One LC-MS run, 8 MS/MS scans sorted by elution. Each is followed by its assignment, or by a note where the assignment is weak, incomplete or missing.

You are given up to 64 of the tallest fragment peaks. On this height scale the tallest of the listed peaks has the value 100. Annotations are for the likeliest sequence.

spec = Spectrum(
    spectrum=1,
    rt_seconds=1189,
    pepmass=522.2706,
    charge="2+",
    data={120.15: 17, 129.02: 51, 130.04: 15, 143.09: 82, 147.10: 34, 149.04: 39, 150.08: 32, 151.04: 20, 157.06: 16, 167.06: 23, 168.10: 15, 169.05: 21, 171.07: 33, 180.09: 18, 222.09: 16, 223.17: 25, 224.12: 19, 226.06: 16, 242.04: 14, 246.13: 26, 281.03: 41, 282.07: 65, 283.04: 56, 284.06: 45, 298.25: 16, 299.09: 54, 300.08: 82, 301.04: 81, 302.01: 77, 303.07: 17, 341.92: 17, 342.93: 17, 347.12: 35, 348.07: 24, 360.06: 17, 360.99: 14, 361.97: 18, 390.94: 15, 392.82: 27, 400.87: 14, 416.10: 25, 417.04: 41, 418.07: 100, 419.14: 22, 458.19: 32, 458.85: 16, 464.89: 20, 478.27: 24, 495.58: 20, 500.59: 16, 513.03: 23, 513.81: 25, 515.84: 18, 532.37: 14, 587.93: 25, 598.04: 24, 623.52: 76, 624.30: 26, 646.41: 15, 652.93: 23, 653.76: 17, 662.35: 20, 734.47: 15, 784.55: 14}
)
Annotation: no ion series assigned
First choice: not identified
Neutral mass: 1042.527 Da

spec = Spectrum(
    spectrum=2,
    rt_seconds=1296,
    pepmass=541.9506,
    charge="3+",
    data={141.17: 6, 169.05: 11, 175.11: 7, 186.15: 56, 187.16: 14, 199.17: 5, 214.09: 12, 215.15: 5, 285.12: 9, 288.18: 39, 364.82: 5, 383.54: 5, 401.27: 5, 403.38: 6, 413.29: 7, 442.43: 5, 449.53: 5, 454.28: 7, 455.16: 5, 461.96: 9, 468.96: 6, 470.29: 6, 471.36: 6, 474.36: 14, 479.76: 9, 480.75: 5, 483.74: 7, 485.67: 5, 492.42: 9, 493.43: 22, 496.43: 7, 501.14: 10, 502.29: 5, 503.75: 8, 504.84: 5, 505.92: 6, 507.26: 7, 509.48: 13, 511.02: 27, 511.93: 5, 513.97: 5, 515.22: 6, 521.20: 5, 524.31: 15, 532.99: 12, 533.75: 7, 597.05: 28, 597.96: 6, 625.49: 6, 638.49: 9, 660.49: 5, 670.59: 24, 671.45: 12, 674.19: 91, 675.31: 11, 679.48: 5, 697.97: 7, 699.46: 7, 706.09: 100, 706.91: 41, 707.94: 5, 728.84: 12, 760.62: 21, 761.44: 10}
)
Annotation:
175.11  y1 +R
496.43  y4 +HIA
511.02  y9++
597.05  y11++ +GD
670.59  y12++ +M[Oxidation]
706.09  y13++ +A
214.09  b2 +NV
285.12  b3 +A
186.15  a2
First choice: NVAM[Oxidation]GDITGRPHIAR
Confidence: 85%
Lower-ranked matches: none in contention
Calculated mass: 1622.8311 Da; Mass error: -0.7 ppm; Bond coverage: 6 of 14; Neutral mass: 1622.830 Da

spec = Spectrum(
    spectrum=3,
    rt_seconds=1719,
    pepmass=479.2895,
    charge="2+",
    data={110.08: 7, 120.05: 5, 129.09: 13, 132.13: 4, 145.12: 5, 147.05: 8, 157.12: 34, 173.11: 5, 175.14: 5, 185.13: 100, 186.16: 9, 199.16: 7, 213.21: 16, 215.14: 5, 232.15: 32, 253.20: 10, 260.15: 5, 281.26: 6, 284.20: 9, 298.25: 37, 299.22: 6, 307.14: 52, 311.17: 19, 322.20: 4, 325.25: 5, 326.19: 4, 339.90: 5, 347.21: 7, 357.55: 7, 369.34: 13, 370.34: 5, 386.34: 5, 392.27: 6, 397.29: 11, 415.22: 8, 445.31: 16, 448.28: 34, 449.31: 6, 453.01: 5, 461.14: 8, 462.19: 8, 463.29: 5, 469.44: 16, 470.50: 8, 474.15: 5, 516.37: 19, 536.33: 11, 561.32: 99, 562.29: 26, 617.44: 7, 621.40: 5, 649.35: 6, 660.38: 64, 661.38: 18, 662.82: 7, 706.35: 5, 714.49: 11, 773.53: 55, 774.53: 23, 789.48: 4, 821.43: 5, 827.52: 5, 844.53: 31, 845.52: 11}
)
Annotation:
175.14  y1 +R
232.15  y2 +G
660.38  y6
773.53  y7 +L
844.53  y8 +A
185.13  b2 +LA
298.25  b3 +L
215.14  y2-NH3
827.52  y8-NH3
157.12  a2
661.38  y6 iso1
774.53  y7 iso1
845.52  y8 iso1
First choice: LALDTLVGR
Confidence: 75%
Lower-ranked matches: none in contention
Neutral mass: 956.564 Da

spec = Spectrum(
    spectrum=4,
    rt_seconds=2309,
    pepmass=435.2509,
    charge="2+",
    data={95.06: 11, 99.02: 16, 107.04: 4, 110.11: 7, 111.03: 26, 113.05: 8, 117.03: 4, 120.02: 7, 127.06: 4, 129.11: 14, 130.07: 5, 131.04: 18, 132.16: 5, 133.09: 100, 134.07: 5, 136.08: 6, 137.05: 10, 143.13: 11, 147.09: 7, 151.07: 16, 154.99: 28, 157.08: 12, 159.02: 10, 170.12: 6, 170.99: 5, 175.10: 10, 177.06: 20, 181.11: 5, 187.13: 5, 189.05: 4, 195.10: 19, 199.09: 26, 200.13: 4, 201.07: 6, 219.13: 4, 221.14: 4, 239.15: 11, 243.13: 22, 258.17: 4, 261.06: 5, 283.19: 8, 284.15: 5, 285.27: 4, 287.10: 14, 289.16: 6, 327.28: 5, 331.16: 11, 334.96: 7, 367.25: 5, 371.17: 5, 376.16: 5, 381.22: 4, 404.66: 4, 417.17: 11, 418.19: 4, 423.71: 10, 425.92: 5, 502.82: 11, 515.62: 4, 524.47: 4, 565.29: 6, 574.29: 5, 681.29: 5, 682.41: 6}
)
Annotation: no ion series assigned
First choice: none found
Neutral mass: 868.487 Da

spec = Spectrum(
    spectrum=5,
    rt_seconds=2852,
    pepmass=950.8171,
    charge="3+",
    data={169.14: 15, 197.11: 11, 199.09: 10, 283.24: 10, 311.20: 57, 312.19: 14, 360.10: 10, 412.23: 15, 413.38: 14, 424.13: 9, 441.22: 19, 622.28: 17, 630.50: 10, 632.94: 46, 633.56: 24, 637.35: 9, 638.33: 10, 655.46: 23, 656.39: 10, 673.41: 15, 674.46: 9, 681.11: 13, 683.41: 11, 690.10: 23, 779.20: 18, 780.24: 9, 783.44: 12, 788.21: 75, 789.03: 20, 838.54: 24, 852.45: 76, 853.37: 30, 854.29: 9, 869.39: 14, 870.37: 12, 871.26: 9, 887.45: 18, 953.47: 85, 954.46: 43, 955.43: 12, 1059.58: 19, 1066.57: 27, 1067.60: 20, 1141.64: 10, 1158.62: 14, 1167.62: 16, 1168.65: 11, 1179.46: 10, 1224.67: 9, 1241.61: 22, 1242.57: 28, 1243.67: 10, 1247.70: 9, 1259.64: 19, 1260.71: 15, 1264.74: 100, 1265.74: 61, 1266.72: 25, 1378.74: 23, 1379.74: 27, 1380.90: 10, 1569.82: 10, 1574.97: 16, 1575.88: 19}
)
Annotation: no ion series assigned
First choice: unidentified
Neutral mass: 2849.429 Da

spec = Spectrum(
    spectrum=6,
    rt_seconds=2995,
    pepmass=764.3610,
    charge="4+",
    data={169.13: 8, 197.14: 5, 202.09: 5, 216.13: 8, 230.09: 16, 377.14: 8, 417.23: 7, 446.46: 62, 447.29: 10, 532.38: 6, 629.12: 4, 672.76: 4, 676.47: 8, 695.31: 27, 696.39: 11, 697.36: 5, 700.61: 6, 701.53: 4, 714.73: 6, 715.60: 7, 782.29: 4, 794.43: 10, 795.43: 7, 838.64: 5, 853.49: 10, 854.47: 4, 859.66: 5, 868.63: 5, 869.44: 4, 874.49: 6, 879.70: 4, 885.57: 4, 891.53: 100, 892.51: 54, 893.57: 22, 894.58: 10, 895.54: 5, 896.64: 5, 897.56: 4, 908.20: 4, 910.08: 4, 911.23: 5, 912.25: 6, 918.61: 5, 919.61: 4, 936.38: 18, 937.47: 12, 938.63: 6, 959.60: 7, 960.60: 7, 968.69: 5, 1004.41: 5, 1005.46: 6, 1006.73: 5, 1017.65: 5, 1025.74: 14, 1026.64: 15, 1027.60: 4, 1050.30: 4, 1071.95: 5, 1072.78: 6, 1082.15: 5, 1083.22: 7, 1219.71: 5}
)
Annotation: no ion series assigned
First choice: unidentified
Neutral mass: 3053.415 Da

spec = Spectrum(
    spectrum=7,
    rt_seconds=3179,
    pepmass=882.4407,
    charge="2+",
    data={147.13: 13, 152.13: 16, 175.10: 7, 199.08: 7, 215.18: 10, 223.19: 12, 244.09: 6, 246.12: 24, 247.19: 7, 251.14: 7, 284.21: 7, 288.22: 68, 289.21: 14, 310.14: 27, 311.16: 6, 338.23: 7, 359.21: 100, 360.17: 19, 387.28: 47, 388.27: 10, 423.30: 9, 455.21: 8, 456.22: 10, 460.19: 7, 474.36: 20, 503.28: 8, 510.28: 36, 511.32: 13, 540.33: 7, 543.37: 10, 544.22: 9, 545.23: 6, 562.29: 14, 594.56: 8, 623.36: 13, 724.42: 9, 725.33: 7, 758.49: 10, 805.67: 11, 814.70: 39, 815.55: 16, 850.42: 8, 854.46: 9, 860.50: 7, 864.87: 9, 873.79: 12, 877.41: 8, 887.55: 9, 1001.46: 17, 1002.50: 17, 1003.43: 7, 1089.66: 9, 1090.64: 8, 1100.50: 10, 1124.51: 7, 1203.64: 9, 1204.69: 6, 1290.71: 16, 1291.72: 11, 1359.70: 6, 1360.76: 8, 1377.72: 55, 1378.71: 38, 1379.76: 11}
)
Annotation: no ion series assigned
First choice: not identified
Neutral mass: 1762.867 Da

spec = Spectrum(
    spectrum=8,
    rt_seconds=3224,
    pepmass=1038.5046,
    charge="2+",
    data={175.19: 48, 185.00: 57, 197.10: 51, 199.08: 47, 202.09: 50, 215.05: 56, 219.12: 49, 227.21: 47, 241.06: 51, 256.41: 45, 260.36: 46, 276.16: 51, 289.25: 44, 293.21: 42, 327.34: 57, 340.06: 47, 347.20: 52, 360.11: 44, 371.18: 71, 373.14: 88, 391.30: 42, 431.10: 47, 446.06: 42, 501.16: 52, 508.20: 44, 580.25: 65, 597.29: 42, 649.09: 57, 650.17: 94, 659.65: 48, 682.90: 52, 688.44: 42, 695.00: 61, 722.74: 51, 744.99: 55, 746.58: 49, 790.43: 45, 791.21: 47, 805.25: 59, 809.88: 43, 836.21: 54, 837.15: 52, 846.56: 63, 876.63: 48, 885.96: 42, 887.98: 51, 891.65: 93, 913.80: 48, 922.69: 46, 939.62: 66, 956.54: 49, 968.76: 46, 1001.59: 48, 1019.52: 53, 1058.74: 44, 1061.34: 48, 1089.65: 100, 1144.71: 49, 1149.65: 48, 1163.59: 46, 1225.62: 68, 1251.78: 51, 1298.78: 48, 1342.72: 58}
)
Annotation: no ion series assigned
First choice: no peptide assigned
Neutral mass: 2074.995 Da

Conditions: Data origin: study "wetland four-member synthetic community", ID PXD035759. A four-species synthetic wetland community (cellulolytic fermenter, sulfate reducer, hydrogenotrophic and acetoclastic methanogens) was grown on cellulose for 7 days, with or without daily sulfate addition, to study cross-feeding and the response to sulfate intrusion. Digested with trypsin. For these measurements the instrument was LTQ Orbitrap Elite and fragmentation was done by HCD. Expect fragment mass errors of up to 0.5 m/z.